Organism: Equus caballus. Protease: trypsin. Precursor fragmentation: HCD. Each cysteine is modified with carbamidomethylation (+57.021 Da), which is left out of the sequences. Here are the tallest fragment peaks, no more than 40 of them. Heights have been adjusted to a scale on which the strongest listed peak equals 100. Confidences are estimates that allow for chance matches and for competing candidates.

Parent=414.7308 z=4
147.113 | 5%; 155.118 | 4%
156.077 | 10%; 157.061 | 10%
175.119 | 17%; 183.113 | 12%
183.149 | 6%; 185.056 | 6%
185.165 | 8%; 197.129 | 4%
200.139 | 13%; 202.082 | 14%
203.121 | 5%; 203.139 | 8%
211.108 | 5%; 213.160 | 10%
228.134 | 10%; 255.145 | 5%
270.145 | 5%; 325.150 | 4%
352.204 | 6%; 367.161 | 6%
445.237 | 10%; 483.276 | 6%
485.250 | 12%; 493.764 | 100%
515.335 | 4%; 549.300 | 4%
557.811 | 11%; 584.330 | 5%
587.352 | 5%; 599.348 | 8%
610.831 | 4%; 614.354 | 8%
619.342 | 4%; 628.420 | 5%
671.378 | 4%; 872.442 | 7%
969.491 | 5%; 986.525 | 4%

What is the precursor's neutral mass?
1654.894 Da, where the mass equals 4 times (m/z − 1.00728).

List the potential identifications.
SNLNLKPGECLRVR (confidence 99%)

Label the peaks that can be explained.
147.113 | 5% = none; 155.118 | 4% = none
156.077 | 10% = none; 157.061 | 10% = none
175.119 | 17% = y(1); 183.113 | 12% = none
183.149 | 6% = none; 185.056 | 6% = b(2)-NH3
185.165 | 8% = none; 197.129 | 4% = none
200.139 | 13% = internal NL-CO; 202.082 | 14% = b(2)
203.121 | 5% = none; 203.139 | 8% = none
211.108 | 5% = none; 213.160 | 10% = none
228.134 | 10% = internal NL; 255.145 | 5% = none
270.145 | 5% = none; 325.150 | 4% = none
352.204 | 6% = y(5)++; 367.161 | 6% = none
445.237 | 10% = y(7)++; 483.276 | 6% = none
485.250 | 12% = y(8)-NH3++; 493.764 | 100% = y(8)++
515.335 | 4% = none; 549.300 | 4% = y(9)-NH3++
557.811 | 11% = y(9)++; 584.330 | 5% = none
587.352 | 5% = none; 599.348 | 8% = none
610.831 | 4% = none; 614.354 | 8% = y(10)++
619.342 | 4% = none; 628.420 | 5% = none
671.378 | 4% = y(11)++; 872.442 | 7% = y(7)-NH3
969.491 | 5% = y(8)-NH3; 986.525 | 4% = y(8)

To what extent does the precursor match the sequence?
Against the calculated m/z of 414.7307, the error is +0.2 ppm.

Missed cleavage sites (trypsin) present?
Cleavage was missed after R12, for a total of 1.